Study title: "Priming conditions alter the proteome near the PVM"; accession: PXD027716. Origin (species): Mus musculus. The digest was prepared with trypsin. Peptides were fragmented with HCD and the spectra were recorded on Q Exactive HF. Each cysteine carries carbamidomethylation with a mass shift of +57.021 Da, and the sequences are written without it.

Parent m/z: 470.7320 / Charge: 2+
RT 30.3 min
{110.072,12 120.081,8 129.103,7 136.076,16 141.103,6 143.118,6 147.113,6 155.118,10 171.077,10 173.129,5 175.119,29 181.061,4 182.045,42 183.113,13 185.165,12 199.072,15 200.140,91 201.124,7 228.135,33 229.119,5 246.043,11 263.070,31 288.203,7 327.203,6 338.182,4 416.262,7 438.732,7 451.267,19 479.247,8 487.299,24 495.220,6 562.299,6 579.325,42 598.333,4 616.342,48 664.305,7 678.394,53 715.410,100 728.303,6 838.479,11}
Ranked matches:
1. DM[+15.9949]VQYLR | 99%
Modified residues: oxidation on M2; Molecular formula: C40H65N11O13S; Error: +1.1 ppm; Protein's organism: Mus musculus; Order taken from the database: D1-M2
Fragment assignments:
175.12,y1
288.20,y2
451.27,y3
579.33,y4
678.39,y5
263.07,b2
562.30,y4-NH3
199.07,b2-CH4SO
438.73,precursor-CH4SO^2+
136.08,immonium Y